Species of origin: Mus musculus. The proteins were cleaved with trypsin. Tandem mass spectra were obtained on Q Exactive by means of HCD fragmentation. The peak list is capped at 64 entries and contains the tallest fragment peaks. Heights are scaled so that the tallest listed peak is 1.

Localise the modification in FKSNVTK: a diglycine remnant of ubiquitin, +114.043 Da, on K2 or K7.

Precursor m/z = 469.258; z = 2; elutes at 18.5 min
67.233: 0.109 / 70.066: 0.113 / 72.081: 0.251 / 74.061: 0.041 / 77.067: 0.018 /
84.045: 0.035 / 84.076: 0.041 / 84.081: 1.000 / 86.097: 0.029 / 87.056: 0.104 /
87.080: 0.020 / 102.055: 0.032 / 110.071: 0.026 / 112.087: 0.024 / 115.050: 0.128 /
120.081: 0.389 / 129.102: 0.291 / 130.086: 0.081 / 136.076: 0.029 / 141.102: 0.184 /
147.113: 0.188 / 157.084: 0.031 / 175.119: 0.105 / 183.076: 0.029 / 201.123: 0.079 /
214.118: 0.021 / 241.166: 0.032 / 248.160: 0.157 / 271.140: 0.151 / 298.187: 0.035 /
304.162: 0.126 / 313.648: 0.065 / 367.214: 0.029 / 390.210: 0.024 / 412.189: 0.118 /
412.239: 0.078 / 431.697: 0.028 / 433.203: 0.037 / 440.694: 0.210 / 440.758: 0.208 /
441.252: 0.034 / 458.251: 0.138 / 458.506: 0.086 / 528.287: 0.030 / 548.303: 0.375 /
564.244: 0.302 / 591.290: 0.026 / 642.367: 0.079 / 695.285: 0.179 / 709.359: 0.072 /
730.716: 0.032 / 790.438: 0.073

The modification resides on K2; written in full, FK[GG]SNVTK. There is a fit between y1 at 147.113, y2 at 248.160 and y5 at 548.303 and K2, and none between y1 at 147.113, y2 at 248.160 and y5 at 548.303 and K7.

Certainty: 98%
Assignments: [(72.081, "imm(V)"), (74.061, "imm(T)"), (84.081, "imm(K-NH3)"), (87.056, "imm(N)"), (120.081, "imm(F)"), (129.102, "y1-H2O"), (130.086, "y1-NH3"), (147.113, "y1"), (248.160, "y2"), (390.210, "b2"), (548.303, "y5"), (591.290, "b4"), (790.438, "y6")]